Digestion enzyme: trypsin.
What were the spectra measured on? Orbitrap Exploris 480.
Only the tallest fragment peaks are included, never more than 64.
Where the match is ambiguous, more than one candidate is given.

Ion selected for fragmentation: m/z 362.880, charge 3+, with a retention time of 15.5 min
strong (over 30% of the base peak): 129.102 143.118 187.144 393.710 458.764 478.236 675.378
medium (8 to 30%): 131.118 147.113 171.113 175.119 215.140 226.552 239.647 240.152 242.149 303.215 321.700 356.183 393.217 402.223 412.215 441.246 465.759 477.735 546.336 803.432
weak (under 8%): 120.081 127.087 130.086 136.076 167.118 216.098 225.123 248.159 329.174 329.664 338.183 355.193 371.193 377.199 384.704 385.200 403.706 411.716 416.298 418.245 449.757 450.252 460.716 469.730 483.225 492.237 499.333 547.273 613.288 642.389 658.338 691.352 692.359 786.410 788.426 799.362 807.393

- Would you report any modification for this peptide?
  No, nothing to report.

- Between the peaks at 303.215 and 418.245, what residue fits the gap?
  Observed difference: 115.030. Matching residue: aspartate (D). Residue mass: 115.027.

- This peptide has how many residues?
  9 residues in total.

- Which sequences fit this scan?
  - GLLQEKDRK: firm, 99%

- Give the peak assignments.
  m/z 143.118: a2+
m/z 458.764: y7++
m/z 675.378: y5+
m/z 129.102: y1-H2O+
m/z 393.710: y6-NH3++
m/z 393.217: y6-H2O++
m/z 171.113: b2+
m/z 147.113: y1+
m/z 242.149: internal LQ
m/z 546.336: y4+
m/z 303.215: y2+
m/z 402.223: y6++
m/z 803.432: y6+
m/z 418.245: y3+
m/z 450.252: y7-NH3++
m/z 130.086: y1-NH3+
m/z 786.410: y6-NH3+
m/z 449.757: y7-H2O++
m/z 371.193: internal LQE

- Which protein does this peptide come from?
  Glutaredoxin-like domain protein (Ferpe_1186, H9UCN6), residues 2 to 10.